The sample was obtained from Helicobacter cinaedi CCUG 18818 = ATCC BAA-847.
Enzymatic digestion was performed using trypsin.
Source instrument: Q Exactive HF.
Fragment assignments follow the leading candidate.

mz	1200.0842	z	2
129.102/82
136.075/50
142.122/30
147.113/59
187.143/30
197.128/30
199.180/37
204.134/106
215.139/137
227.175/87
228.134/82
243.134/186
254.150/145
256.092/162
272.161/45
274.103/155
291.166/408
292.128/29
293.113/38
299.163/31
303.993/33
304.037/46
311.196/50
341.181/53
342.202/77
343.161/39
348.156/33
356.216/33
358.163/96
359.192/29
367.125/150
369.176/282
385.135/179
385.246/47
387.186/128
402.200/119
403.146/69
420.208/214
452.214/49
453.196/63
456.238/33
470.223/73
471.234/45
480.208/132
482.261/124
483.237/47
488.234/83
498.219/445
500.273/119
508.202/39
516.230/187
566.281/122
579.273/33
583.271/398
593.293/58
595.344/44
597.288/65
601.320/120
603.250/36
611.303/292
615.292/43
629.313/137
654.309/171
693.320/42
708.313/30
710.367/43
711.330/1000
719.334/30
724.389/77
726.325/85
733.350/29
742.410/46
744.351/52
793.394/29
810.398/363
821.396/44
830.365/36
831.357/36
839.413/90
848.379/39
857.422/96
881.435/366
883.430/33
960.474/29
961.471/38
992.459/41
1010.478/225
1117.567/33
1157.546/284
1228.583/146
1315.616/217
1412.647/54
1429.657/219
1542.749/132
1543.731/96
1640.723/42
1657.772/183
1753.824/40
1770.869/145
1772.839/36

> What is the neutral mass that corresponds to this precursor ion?
The m/z less the proton mass (1.00728), all multiplied by 2, is 2398.154 Da.

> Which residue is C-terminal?
The residue is lysine (K).

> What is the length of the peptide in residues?
A total of 23 residues.

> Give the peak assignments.
147.113 [y1 +K], 204.134 [y2 +G], 291.166 [y3 +S], 420.208 [y4 +E], 583.271 [y5 +Y], 654.309 [y6 +A], 711.330 [y7 +G], 810.398 [y8 +V], 881.435 [y9 +A], 1010.478 [y10 +E], 1157.546 [y11 +F], 579.273 [y11(2+)], 1228.583 [y12 +A], 1315.616 [y13 +S], 1429.657 [y14 +N], 1542.749 [y15 +L], 1657.772 [y16 +D], 243.134 [b2 +LE], 358.163 [b3 +D], 516.230 [b5 +GT], 629.313 [b6 +I], 857.422 [b8 +LD], 129.102 [y1-H2O], 402.200 [y4-H2O], 693.320 [y7-H2O], 992.459 [y10-H2O], 1753.824 [y17-NH3], 498.219 [b5-H2O], 611.303 [b6-H2O], 724.389 [b7-H2O], 839.413 [b8-H2O], 215.139 [a2], 488.234 [a5], 601.320 [a6], 199.180 [internal-IL-CO], 227.175 [internal-IL], 228.134 [internal-LN], 254.150 [internal-GTI-H2O], 256.092 [internal-DGT-H2O], 272.161 [internal-GTI], 274.103 [internal-DGT], 292.128 [internal-GAY], 293.113 [internal-YE], 342.202 [internal-ILD], 343.161 [internal-DLN], 348.156 [internal-AFE], 385.246 [internal-GTIL], 387.186 [internal-DGTI], 403.146 [internal-EDGT], 136.075 [imm Y]

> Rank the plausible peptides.
LEDGTILDLNSAFEAVGAYESGK, probability 0.99

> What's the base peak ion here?
At m/z 711.330 the ion is y7, which denotes the last 7 residues (GAYESGK), charge 1+.

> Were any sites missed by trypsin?
None were missed.

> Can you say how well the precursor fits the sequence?
-0.1 ppm, based on a calculated m/z of 1200.0843.

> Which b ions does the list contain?
b2, b3, b5, b6 and b8.